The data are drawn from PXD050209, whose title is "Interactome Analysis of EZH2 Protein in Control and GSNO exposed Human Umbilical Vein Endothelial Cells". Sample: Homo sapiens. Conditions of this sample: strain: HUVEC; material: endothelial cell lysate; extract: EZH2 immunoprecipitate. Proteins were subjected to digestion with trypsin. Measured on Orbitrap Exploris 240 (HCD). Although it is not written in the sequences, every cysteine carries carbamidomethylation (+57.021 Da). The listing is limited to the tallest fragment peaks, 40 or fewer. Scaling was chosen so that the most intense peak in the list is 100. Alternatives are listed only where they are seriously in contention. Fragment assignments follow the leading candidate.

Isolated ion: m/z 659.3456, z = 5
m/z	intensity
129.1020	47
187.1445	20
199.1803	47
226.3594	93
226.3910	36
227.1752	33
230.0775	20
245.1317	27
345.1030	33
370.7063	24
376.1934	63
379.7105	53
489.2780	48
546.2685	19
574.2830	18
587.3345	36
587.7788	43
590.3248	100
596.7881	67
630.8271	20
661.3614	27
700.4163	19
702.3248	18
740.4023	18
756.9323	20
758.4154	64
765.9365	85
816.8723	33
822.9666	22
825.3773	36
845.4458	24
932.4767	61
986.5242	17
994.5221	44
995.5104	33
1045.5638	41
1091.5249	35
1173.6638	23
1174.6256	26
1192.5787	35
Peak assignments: [(199.18, "a2"), (227.18, "b2"), (230.08, "int(DN)"), (245.13, "int(IM)"), (345.10, "int(DND)"), (370.71, "y7-H2O²⁺"), (376.19, "y3"), (379.71, "y7²⁺"), (489.28, "y4"), (546.27, "b10²⁺"), (587.33, "y11²⁺"), (587.78, "b11-H2O²⁺"), (590.32, "y5"), (596.79, "b11²⁺"), (661.36, "y6"), (700.42, "y13²⁺"), (740.40, "y7-H2O"), (756.93, "y14-H2O²⁺"), (758.42, "y7"), (765.94, "y14²⁺"), (816.87, "b15-NH3²⁺"), (825.38, "b15²⁺"), (845.45, "y8"), (932.48, "y9"), (994.52, "y18²⁺"), (1045.56, "y10"), (1091.52, "b10"), (1173.66, "y11"), (1192.58, "b11")]
Candidate: IITHPN(-17.03)FNGNTLDNDIMLIKLSSPATLNSR, very low; alternatively IITHPNFN(-17.03)GNTLDNDIMLIKLSSPATLNSR, very low; alternatively IITHPNFNGN(-17.03)TLDNDIMLIKLSSPATLNSR, very low
Measured neutral mass: 3291.692 Da